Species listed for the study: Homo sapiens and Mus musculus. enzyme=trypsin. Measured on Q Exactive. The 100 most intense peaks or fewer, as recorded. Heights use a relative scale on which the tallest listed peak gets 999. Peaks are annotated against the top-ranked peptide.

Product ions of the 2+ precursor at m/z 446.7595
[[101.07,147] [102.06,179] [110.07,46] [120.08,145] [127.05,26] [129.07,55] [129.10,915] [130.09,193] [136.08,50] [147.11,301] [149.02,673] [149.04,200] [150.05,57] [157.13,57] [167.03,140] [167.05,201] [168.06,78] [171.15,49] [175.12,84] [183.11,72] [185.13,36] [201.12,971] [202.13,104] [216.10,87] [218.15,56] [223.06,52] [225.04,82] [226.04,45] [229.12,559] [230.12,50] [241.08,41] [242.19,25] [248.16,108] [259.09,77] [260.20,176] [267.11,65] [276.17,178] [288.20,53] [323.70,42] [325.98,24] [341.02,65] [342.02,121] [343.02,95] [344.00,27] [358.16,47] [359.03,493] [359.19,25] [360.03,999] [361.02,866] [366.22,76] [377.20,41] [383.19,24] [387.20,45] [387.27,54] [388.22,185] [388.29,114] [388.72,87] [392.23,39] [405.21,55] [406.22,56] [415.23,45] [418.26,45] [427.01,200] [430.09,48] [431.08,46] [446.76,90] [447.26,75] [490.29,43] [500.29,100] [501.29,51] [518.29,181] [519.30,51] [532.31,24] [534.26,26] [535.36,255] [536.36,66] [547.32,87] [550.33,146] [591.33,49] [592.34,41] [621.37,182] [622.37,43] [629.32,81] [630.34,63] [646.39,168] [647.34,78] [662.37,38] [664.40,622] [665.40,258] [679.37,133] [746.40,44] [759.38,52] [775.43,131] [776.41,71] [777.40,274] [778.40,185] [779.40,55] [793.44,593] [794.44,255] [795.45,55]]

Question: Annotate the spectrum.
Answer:
  147.11 y1
  260.20 y2
  388.29 y3
  535.36 y4
  664.40 y5
  793.44 y6
  229.12 b2
  358.16 b3
  746.40 b6
  129.10 y1-H2O
  130.09 y1-NH3
  242.19 y2-H2O
  646.39 y5-H2O
  323.70 y5-H2O++
  775.43 y6-H2O
  776.41 y6-NH3
  388.22 y6-H2O++
  201.12 a2
  446.76 precursor++
  387.20 internal-EFK-H2O
  405.21 internal-EFK
  518.29 internal-EFKL
  534.26 internal-EEFK
  102.06 imm. E
  120.08 imm. F
  202.13 a2 iso1
  230.12 b2 iso1
  388.72 y6-H2O++ iso1
  447.26 precursor++ iso1
  519.30 internal-EFKL iso1
  536.36 y4 iso1
  665.40 y5 iso1
  794.44 y6 iso1
  795.45 y6 iso2

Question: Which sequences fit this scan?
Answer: VEEFKLK
Conf.: 99%

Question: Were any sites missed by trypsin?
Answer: 1 left uncut: after K5.